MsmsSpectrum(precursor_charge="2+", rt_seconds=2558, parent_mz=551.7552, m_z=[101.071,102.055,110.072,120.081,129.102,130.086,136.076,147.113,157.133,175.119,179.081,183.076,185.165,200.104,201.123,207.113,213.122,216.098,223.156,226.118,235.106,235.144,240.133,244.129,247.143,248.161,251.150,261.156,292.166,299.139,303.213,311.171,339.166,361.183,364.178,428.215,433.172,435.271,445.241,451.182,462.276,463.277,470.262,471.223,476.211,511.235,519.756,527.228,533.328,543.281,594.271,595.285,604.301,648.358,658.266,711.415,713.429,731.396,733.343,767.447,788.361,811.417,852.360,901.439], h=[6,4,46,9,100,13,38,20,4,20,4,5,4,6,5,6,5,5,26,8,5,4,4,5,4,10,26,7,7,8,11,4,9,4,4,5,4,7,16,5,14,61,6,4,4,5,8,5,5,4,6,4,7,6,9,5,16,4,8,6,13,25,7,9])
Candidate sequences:
1. HLMEM(+15.99)PSNK	toss-up, 60%
2. HLM(+15.99)EMPSNK	toss-up, 40%
From protein: Cytosol aminopeptidase (DPMN_167154, A0A9D4IYI9)
Residues: 185-193
Precursor neutral mass: 1101.496 Da
Peak assignments (first sequence):
  129.102 y1-H2O
  110.072 imm. H
  251.150 b2
  223.156 a2
  147.113 y1
  445.241 y4
  130.086 y1-NH3
  788.361 y7-CH4SO
  658.266 b5
  519.756 parent-CH4SO^2
  852.360 y7
  261.156 y2
  594.271 b5-CH4SO
  428.215 y4-NH3
  511.235 b4
  244.129 y2-NH3
  102.055 imm. E
  364.178 b3-H2O

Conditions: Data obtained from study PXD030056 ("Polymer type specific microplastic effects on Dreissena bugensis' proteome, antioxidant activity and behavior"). Sample: Dreissena rostriformis bugensis. Recorded for this sample: material: digestive gland. For digestion, trypsin was used. The instrument in this experiment was Q Exactive HF-X.